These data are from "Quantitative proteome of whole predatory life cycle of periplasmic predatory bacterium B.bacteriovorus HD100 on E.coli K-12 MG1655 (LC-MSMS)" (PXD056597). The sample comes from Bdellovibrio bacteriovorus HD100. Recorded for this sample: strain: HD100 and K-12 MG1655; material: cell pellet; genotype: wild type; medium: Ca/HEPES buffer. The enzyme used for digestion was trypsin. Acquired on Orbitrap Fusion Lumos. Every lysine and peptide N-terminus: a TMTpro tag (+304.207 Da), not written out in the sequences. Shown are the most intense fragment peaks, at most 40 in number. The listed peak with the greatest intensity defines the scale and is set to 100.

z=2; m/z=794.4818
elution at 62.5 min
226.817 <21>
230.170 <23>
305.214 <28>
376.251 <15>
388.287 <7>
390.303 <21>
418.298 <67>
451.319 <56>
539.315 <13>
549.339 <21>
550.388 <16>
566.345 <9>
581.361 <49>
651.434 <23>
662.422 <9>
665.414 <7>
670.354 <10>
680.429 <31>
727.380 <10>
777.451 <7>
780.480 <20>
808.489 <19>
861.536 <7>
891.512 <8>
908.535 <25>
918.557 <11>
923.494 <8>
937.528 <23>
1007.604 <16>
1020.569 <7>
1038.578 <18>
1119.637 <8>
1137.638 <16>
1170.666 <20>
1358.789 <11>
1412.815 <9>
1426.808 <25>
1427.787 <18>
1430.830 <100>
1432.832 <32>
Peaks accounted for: y1 +K (451.319), y2 +V (550.388), y3 +T (651.434), y4 +E (780.480), y5 +Q (908.535), y6 +V (1007.604), y7 +Y (1170.666), b1 +L (418.298), b2 +Y (581.361), b3 +V (680.429), b4 +Q (808.489), b5 +E (937.528), b6 +T (1038.578), b7 +V (1137.638), y5-NH3 (891.512), b3-H2O (662.422), b6-H2O (1020.569), b7-H2O (1119.637), a1 (390.303), intact tag (305.214)
Possible identities:
1. LYVQETVK - near certain, 99%
PTMs: only the fixed ones
Elemental formula: C61[13C]14H124N12[15N]4O20
Precursor error: -2.4 ppm
Intensity explained: 57%
Bonds covered: 7 of 7
Likely also present: AYMGPVVDK [z=2] - b2 (539.315), y2 (566.345), y3 (665.414), b3 (670.354), b4 (727.380), y5 (861.536), y6 (918.557), b6 (923.494)